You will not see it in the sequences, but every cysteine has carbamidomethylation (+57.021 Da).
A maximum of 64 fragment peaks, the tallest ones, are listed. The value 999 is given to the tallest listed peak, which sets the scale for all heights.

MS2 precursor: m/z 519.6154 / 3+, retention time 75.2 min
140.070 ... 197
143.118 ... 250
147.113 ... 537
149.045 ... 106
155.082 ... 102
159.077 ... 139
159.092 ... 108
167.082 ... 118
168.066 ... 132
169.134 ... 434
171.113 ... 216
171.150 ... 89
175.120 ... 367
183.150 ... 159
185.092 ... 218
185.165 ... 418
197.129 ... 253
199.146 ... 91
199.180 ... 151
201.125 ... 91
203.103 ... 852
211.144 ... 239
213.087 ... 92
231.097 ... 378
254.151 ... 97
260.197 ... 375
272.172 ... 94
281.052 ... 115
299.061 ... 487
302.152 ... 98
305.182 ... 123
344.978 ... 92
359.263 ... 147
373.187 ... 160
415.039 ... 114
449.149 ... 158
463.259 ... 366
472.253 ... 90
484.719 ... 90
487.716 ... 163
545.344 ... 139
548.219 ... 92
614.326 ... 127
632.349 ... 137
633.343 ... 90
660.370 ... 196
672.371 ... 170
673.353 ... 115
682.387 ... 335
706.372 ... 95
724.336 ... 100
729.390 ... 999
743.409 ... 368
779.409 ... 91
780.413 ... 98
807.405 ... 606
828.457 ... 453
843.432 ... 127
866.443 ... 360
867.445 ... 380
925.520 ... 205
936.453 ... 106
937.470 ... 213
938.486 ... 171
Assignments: y1 (147.11); y7 (706.37); y8 (843.43); y14++ (729.39); b9 (938.49); a2 (185.17)
Peptide call: VITTDALHSLQSGSK
Certainty: 90%
Other contenders: -
Mods: none; Chemical formula: C66H113N19O24; Theoretical neutral mass: 1555.8206 Da; Share of listed intensity explained: 16%; Taxon: Rattus norvegicus; Stretches of unproven order: I2-L7, L10-S14
Further peaks fit a co-eluting peptide: TEM(ox)DWVLK, charge 2, m/z 519.25; its peaks: b2 (231.10); y2 (260.20); y3 (359.26); y4 (545.34); y5 (660.37); y6 (807.41); y7 (936.45)

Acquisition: organism=Rattus norvegicus. Sample details: strain: Sprague-Dawley; material: liver; treatment: none (standard diet alone); dose: 0 mg/kg body weight; medium: standard diet; time: 12 weeks. Enzymatic digestion was performed using trypsin. Measured on Q Exactive (HCD).